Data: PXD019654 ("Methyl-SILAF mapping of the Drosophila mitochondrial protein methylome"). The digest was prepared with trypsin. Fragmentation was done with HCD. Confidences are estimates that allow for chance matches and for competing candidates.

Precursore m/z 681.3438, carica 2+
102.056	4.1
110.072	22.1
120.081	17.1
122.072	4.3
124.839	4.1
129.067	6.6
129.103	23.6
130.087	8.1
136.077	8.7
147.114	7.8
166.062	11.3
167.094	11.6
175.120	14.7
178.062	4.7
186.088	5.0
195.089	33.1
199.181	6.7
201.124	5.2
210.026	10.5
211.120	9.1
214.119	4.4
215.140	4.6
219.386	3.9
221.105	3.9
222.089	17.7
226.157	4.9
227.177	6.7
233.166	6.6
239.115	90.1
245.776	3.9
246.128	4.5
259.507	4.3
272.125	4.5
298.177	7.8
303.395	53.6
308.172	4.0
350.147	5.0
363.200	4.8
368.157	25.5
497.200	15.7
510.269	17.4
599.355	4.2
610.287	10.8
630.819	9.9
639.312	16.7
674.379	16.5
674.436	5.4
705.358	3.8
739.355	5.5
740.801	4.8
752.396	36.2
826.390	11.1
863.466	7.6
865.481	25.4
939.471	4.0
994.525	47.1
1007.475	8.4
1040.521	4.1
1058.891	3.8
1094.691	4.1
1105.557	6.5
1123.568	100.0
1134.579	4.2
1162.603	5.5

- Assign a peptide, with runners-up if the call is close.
  THEEIIEFSTR
Est. probability: 99%

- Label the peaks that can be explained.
  102.056 imm. E, 110.072 imm. H, 120.081 imm. F, 175.120 y1, 199.181 II-CO internal, 211.120 a2, 221.105 b2-H2O, 227.177 II internal, 239.115 b2, 350.147 b3-H2O, 363.200 y3, 368.157 b3, 497.200 b4, 510.269 y4, 610.287 b5, 630.819 y10++, 639.312 y5, 705.358 b6-H2O, 752.396 y6, 865.481 y7, 994.525 y8, 1105.557 y9-H2O, 1123.568 y9